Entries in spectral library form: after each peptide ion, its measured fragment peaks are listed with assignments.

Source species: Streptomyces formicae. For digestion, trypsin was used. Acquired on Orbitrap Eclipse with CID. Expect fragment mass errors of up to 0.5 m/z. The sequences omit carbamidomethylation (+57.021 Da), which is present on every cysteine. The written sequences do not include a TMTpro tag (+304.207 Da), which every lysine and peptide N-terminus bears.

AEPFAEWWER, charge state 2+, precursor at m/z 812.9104
376.21	14	b(1)
451.31	6	?
505.35	33	b(2)
508.36	7	?
548.39	6	?
552.39	8	?
676.37	30	y(4)
691.47	5	?
693.50	5	?
749.47	5	b(4)
752.89	5	?
760.26	11	?
777.85	100	?
786.74	36	?
791.77	9	?
795.01	6	?
803.91	10	p-H2O++
820.45	5	b(5)
876.44	5	y(6)
914.30	8	?
949.54	37	b(6)
1043.51	5	?
1120.53	62	y(8)
1121.53	12	y(8) isotope
1135.58	13	b(7)
1249.54	21	y(9)
1250.53	5	y(9) isotope
1320.57	5	?
1321.66	6	b(8)
1395.75	10	?
1450.69	15	b(9)
1463.74	14	?
1464.67	36	?
1465.68	17	?
1466.66	15	?
1467.74	26	?
1468.73	22	?
1469.75	37	?
1470.70	36	?
1471.75	5	?
Reliability: 99%